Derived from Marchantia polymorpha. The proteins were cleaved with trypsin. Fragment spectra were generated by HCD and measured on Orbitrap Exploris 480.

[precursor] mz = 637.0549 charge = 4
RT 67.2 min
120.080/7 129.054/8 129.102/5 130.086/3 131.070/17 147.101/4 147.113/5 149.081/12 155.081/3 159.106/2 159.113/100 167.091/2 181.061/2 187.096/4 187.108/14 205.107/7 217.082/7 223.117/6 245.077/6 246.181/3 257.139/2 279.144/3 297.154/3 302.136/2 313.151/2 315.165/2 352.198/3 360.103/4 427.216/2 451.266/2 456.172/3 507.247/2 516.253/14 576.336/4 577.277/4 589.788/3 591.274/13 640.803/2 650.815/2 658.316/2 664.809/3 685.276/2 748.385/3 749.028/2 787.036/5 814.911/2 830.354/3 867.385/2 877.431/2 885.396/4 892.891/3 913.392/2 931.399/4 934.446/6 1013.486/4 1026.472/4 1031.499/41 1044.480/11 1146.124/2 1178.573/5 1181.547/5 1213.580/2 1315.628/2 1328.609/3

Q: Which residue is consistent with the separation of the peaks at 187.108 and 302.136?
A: Difference 115.028, in line with aspartate (D) (residue mass 115.027).

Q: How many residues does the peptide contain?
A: Peptide length = 23 residues.

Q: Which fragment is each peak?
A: 147.113 = y_1 | 246.181 = y_2 | 576.336 = y_5 | 748.385 = y_7 | 877.431 = y_8 | 934.446 = y_9 | 1031.499 = y_10 | 516.253 = y_10^2 | 1178.573 = y_11 | 589.788 = y_11^2 | 1315.628 = y_12 | 658.316 = y_12^2 | 814.911 = y_15^2 | 787.036 = y_21^3 | 187.108 = b_2 | 302.136 = b_3 | 129.102 = y_1-18 | 130.086 = y_1-17 | 1013.486 = y_10-18 | 507.247 = y_10-18^2 | 159.113 = a_2 | 155.081 = PG internal | 217.082 = DT internal | 245.077 = DE internal | 352.198 = TIH internal | 360.103 = DED internal | 451.266 = VTIH internal | 456.172 = PGEGD internal | 120.080 = Imm-F

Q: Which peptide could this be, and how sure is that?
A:
- SVDEDENKVTIHFPGEGDTQTVK - 99%